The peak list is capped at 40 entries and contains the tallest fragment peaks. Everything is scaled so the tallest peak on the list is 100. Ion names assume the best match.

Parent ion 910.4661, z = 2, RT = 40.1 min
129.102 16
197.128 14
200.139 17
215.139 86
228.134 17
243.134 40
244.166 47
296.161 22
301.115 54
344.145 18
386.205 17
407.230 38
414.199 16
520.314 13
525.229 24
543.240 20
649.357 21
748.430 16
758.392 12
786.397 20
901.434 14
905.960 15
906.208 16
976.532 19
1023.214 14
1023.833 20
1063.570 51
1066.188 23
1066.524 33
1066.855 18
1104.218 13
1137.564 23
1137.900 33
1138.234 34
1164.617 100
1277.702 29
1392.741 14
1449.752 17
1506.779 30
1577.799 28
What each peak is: 244.17 = y2 +PK | 407.23 = y3 +Y | 520.31 = y4 +L | 649.36 = y5 +E | 748.43 = y6 +V | 976.53 = y8 +DI | 1063.57 = y9 +S | 1164.62 = y10 +T | 1277.70 = y11 +I | 1392.74 = y12 +D | 1449.75 = y13 +G | 1506.78 = y14 +G | 1577.80 = y15 +A | 243.13 = b2 +EI | 543.24 = b6 | 129.10 = y1-H2O | 296.16 = b3-H2O | 525.23 = b6-H2O | 215.14 = a2 | 301.12 = internal AGGD
First choice: EIAGGDITSDIVELYPK 90%
PTMs: none | Chemical formula: C81H130N18O29 | Precursor mass error: -4.1 ppm | Intensity explained: 64% | Protein match: Phenylalanine--tRNA ligase beta subunit (pheT, F0R9Z1) | Measured neutral mass: 1818.918 Da

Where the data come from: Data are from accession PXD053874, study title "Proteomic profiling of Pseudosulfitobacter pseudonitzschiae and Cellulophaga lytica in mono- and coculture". Species in the dataset: Cellulophaga lytica and Pseudosulfitobacter pseudonitzschiae. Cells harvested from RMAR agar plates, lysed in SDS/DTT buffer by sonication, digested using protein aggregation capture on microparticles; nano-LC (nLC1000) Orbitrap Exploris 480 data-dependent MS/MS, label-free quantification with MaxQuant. Sample details: material: cells from agar colonies; medium: RMAR agar (1.2% agar). Proteolysis was carried out with trypsin. Recorded with HCD fragmentation (instrument: Orbitrap Exploris 480).